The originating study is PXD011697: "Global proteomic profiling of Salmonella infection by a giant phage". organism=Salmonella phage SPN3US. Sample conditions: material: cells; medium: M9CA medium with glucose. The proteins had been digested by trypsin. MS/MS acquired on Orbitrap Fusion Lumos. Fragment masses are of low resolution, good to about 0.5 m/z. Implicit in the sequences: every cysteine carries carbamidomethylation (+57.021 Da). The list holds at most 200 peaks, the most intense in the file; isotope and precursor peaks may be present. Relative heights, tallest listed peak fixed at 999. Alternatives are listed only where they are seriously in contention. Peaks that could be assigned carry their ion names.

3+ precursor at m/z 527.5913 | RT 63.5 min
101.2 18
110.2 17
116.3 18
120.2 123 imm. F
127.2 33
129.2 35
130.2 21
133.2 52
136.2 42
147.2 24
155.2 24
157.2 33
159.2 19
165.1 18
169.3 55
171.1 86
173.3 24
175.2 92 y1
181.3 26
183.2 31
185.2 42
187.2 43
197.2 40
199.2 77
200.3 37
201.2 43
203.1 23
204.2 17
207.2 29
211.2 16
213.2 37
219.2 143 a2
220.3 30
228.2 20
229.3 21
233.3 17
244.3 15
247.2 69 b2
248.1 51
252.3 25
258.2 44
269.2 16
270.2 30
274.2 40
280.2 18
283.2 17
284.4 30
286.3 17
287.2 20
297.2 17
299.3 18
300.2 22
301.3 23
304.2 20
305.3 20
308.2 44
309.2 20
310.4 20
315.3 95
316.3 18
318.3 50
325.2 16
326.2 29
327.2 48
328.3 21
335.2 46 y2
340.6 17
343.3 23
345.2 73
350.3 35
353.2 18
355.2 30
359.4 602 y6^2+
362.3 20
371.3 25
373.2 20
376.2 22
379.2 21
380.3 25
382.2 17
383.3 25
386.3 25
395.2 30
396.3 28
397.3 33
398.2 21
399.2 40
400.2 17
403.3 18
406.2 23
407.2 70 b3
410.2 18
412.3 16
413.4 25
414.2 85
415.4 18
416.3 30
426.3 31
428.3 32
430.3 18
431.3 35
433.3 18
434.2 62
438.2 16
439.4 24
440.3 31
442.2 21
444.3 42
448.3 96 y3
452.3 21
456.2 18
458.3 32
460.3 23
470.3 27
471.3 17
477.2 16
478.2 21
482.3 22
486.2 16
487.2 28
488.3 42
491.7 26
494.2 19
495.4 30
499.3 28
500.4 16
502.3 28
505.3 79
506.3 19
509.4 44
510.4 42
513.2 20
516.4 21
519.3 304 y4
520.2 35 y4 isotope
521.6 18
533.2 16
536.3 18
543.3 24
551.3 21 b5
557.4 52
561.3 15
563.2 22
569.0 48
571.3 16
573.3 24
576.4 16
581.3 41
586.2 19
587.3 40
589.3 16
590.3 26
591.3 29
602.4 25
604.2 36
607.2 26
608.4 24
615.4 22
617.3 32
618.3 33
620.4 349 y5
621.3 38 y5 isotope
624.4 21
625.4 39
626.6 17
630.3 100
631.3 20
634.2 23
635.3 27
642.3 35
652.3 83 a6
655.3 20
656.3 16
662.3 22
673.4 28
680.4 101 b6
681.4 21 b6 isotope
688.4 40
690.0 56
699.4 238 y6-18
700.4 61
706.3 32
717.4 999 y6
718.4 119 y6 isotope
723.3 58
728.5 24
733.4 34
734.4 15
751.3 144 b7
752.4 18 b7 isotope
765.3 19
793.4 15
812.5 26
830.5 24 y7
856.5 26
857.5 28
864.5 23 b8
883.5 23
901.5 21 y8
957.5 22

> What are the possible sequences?
VFCSGEALPTALCR - very high

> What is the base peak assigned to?
m/z 717.4 represents y6, namely the last 6 residues (PTALCR), charge 1+.